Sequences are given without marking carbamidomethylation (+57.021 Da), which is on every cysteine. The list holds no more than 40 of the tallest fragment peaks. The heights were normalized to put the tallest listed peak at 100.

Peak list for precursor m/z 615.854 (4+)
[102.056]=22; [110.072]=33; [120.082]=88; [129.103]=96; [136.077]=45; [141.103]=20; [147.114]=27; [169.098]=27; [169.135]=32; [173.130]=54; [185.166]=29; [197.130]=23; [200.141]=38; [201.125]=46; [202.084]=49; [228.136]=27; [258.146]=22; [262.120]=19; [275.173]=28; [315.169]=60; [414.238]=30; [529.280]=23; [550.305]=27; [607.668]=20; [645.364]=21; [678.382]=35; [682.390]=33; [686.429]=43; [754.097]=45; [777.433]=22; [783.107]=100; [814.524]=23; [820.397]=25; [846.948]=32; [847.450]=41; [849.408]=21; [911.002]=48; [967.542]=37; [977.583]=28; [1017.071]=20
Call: ISNIVIKDDVASEVYKAVAAVQK [confident, 99%]
PTMs: none
Calculated mass: 2459.3635 Da
Share of listed intensity explained: 73%
Bond coverage: 13 of 22
Measured neutral mass: 2459.387 Da
Order taken from the database: D8-V10, A11-V14, A17-V21
Identified fragments:
Imm-E: 102.056
y1-H2O: 129.103
Imm-Y: 136.077
y1: 147.114
a2: 173.130
int. KA: 200.141
b2: 201.125
int. SN: 202.084
int. NI: 228.136
y2-NH3: 258.146
y2: 275.173
b3: 315.169
int. SNIV: 414.238
y17^3+: 607.668
y18^3+: 645.364
y19^3+: 678.382
y13^2+: 682.390
y7: 686.429
y21^3+: 754.097
y22^3+: 783.107
y8: 814.524
y16^2+: 846.948
y16^2+ iso1: 847.450
y17^2+: 911.002
y18^2+: 967.542
y9: 977.583
y19^2+: 1017.071

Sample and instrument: Organism(s): Homo sapiens. Sample details: extract: whole proteome; method: triplex SILAC (light/medium/heavy), basic reversed-phase fractionation, Q Exactive; silac mix: light lenalidomide 1 uM, medium lenalidomide 10 uM, heavy DMSO; fraction: 02. Protein digestion was performed with trypsin. Fragmentation by HCD.